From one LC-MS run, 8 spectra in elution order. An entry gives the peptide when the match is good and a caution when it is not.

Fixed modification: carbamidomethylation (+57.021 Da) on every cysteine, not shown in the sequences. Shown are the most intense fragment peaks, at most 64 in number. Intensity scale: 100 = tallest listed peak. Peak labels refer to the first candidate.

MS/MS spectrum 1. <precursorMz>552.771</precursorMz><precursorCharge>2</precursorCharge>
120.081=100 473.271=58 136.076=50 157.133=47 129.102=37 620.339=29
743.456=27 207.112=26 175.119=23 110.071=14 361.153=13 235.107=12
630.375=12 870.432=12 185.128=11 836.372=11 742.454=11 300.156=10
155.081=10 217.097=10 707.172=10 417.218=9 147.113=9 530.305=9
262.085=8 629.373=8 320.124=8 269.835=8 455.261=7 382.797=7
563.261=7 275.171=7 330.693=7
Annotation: 147.113: y1, 275.171: y2, 473.271: y4, 620.339: y5, 870.432: y7, 235.107: b2, 129.102: y1-H2O, 455.261: y4-H2O, 217.097: b2-H2O, 207.112: a2, 120.081: imm(F), 136.076: imm(Y)
Sequences that fit:
  FSSYFPTQK (high)
Bond coverage: 5 of 8
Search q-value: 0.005
Order not shown by the fragments: F1-S2, S3-Y4, P6-T7

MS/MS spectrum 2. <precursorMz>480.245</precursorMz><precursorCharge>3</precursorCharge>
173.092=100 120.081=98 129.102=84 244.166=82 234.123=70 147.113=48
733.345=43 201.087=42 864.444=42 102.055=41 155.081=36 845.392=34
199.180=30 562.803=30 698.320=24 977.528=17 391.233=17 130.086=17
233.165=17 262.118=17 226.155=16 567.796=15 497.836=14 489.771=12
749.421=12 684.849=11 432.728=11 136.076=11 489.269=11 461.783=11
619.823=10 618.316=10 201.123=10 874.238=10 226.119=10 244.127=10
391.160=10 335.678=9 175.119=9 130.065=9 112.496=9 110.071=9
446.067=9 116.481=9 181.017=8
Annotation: nothing assigned
Sequences that fit: no confident match

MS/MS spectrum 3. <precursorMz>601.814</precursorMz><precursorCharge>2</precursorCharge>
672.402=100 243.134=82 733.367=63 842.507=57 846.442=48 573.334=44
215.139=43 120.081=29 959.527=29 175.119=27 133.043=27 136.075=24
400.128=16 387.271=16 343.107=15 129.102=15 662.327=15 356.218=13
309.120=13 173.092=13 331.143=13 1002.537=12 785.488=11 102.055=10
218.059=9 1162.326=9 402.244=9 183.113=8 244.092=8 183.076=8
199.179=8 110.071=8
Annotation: 175.119: y1, 387.271: y3, 573.334: y5, 672.402: y6, 785.488: y7, 842.507: y8, 1002.537: y9, 183.076: b2-H2O, 343.107: b3-H2O, 400.128: b4-H2O, 102.055: a1, 173.092: a2, 218.059: int(CG), 331.143: int(CGI), 133.043: imm(C(cam))
Sequences that fit:
  EACGIVADLVR (very high)
Bond coverage: 7 of 10
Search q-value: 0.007
Order not shown by the fragments: E1-A2, A7-D8, L9-V10

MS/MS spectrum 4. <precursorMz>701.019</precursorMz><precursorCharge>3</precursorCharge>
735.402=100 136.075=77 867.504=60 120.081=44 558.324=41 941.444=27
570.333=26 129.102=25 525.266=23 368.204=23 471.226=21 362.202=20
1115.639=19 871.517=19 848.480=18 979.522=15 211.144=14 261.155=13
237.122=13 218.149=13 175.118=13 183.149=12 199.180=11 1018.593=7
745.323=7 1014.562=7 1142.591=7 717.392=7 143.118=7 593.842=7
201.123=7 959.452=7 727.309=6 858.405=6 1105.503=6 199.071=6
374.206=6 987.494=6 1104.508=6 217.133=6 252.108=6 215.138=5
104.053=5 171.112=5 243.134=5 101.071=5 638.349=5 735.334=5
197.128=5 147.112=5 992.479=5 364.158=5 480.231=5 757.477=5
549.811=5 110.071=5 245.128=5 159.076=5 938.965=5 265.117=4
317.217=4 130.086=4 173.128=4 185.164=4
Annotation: 147.112: y1, 261.155: y3, 362.202: y4, 525.266: y5, 638.349: y6, 735.402: y7, 368.204: y7++, 848.480: y8, 979.522: y9, 1142.591: y10, 252.108: b2, 745.323: b6, 858.405: b7, 959.452: b8, 480.231: b8++, 129.102: y1-H2O, 130.086: y1-NH3, 717.392: y7-H2O, 727.309: b6-H2O, 364.158: b6-H2O++, 941.444: b8-H2O, 471.226: b8-H2O++, 1104.508: b9-H2O, 159.076: int(TG), 183.149: int(IP-CO), 197.128: int(TL-H2O), 211.144: int(IP), 215.138: int(TL), 237.122: int(TY-CO), 265.117: int(TY), 374.206: int(PLY), 101.071: imm(Q), 104.053: imm(M), 110.071: imm(H), 136.075: imm(Y), 1105.503: b9-H2O isotope
Sequences that fit:
  NHYQTTLTYMIPLYTGGK (very high)
Bond coverage: 12 of 17
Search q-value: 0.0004
Order not shown by the fragments: N1-H2, Y3-T6
Looks chimeric with: ESAPFNVDIIVAK [z=2] - 218.149: y2, 317.217: y3, 757.477: y7, 871.517: y8, 1018.593: y9, 1115.639: y10

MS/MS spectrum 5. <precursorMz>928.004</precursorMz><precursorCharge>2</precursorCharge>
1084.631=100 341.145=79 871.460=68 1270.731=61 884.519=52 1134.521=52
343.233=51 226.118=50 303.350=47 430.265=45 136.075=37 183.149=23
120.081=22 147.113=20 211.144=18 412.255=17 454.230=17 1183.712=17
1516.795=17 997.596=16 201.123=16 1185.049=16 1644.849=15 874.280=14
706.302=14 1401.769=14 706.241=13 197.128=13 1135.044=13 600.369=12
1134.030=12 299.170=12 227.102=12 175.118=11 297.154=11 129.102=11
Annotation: 147.113: y1, 343.233: y3, 430.265: y4, 600.369: y6, 884.519: y9, 997.596: y10, 1084.631: y11, 1183.712: y12, 1270.731: y13, 1401.769: y14, 1516.795: y15, 1644.849: y16, 871.460: y17++, 211.144: b2, 454.230: b4, 129.102: y1-H2O, 412.255: y4-H2O, 183.149: a2, 197.128: int(PV), 201.123: int(SL), 226.118: int(PQ), 341.145: int(PQD)
Sequences that fit:
  IPQDMSVSLGNLGLSPVK (very high)
Bond coverage: 13 of 17
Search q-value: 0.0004
Order not shown by the fragments: G10-L12, G13-L14, P16-V17

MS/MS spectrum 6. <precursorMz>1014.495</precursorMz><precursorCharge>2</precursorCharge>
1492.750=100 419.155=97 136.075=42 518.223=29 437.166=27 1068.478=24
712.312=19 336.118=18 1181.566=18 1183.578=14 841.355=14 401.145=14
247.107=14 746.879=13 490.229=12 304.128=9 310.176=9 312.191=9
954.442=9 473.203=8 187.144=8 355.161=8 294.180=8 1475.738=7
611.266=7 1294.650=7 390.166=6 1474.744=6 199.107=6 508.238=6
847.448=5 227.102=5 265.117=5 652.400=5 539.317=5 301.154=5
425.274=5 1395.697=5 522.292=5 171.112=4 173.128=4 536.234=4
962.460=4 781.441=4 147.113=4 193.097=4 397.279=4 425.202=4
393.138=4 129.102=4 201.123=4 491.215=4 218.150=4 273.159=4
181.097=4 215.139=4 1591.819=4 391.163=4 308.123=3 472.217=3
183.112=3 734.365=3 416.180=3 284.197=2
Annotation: 147.113: y1, 310.176: y2, 425.202: y3, 611.266: y5, 712.312: y6, 841.355: y7, 954.442: y8, 1068.478: y9, 1181.566: y10, 1294.650: y11, 1395.697: y12, 1492.750: y13, 746.879: y13++, 1591.819: y14, 336.118: b3, 437.166: b4, 536.234: b5, 1474.744: b14, 129.102: y1-H2O, 419.155: b4-H2O, 518.223: b5-H2O, 308.123: a3, 508.238: a5, 171.112: int(PT-CO), 173.128: int(TV-CO), 181.097: int(PT-H2O), 183.112: int(TV-H2O), 187.144: int(TL-CO), 199.107: int(PT), 201.123: int(TV), 215.139: int(TL), 247.107: int(YT-H2O), 265.117: int(YT), 294.180: int(PTL-H2O), 312.191: int(PTL), 425.274: int(PTLI), 539.317: int(PTLIN), 652.400: int(PTLINL), 136.075: imm(Y), 1475.738: b14 isotope
Sequences that fit:
  DGYTVPTLINLETGEDYK (very high)
Bond coverage: 15 of 17
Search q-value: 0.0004
Order not shown by the fragments: D1-Y3

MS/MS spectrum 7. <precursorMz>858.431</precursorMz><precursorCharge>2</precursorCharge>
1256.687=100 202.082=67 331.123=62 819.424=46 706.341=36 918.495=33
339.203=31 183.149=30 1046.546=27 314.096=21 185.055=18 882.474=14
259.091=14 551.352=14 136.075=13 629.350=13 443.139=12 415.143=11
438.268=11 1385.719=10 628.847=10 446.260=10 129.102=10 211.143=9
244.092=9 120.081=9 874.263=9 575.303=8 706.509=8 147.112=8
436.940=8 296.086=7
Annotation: 147.112: y1, 575.303: y5, 706.341: y6, 819.424: y7, 918.495: y8, 1046.546: y9, 1256.687: y11, 628.847: y11++, 1385.719: y12, 202.082: b2, 331.123: b3, 129.102: y1-H2O, 185.055: b2-NH3, 314.096: b3-NH3, 443.139: b4-NH3, 183.149: int(PL-CO), 211.143: int(PL), 244.092: int(NE), 259.091: int(EE), 339.203: int(PLQ), 438.268: int(PLQV), 551.352: int(PLQVI), 629.350: y11++ isotope
Sequences that fit:
  SNEEPLQVIMDAIEK (very high)
Bond coverage: 9 of 14
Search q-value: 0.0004
Order not shown by the fragments: S1-N2, P5-L6, D11-E14

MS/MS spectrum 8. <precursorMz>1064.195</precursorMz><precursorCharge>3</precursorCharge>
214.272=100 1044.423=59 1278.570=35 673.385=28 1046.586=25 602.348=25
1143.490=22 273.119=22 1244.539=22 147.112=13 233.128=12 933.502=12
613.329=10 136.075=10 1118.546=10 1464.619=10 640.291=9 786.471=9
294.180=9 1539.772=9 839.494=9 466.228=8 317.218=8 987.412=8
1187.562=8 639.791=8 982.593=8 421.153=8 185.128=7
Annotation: 147.112: y1, 317.218: y3, 602.348: y6, 673.385: y7, 786.471: y8, 933.502: y9, 1046.586: y10, 1539.772: y14, 1118.546: b10, 1278.570: b11, 639.791: b11++, 982.593: y10-CH4SO, 421.153: int(CPY), 136.075: imm(Y), 640.291: b11++ isotope
Sequences that fit:
  IETRFPDSTACPYLCFSVLM(+15.99)LAGLDGIK (high)
Bond coverage: 10 of 27
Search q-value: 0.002
Order not shown by the fragments: I1-A10, P12-L14, C15-V18, G23-D25, G26-I27

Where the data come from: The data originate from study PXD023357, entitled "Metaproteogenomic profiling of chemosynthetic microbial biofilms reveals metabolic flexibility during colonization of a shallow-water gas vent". Recorded for this sample: organism: microbial mat metagenome (Epsilon- and Gammaproteobacteria); material: filamentous microbial biofilm; setting: shallow-water marine gas vent, about 3 m depth; extract: total protein, Laemmli buffer and urea, in-gel trypsin digest; method: label-free nanoLC-MS/MS, C18, Q Exactive HF, data-dependent acquisition. Proteolysis was carried out with trypsin.